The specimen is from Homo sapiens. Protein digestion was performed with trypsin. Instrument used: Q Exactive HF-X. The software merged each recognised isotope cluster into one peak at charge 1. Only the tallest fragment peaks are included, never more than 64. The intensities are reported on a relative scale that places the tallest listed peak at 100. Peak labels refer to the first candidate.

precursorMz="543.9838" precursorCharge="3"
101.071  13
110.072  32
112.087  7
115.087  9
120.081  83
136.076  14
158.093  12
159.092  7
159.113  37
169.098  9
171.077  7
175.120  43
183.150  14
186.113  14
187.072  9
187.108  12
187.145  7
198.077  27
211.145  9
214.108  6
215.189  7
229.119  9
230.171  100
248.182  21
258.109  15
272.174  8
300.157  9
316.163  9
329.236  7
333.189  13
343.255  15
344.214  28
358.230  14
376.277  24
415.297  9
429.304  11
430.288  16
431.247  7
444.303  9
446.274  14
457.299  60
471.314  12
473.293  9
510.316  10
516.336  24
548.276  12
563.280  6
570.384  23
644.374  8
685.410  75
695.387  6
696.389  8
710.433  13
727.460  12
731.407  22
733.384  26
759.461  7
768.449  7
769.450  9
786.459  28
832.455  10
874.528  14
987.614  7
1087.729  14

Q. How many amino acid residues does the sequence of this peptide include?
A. 13 residues in total.

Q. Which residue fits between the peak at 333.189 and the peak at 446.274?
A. The residue mass of leucine or isoleucine (L/I) is 113.084, which matches the gap of 113.085.

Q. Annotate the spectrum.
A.
  175.120 y1 +R
  333.189 y3 +TG
  446.274 y4 +L
  644.374 y6 +TP
  731.407 y7 +S
  344.214 b1 +[TMT6plex]-N
  457.299 b2 +L
  570.384 b3 +I
  685.410 b4 +D
  786.459 b5 +T
  158.093 y1-NH3
  316.163 y3-NH3
  768.449 b5-H2O
  429.304 a2
  112.087 immonium R-NH3
  230.171 tag ion

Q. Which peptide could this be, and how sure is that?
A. [TMT6plex]-NLIDTLSTPLTGR
Probability: 99%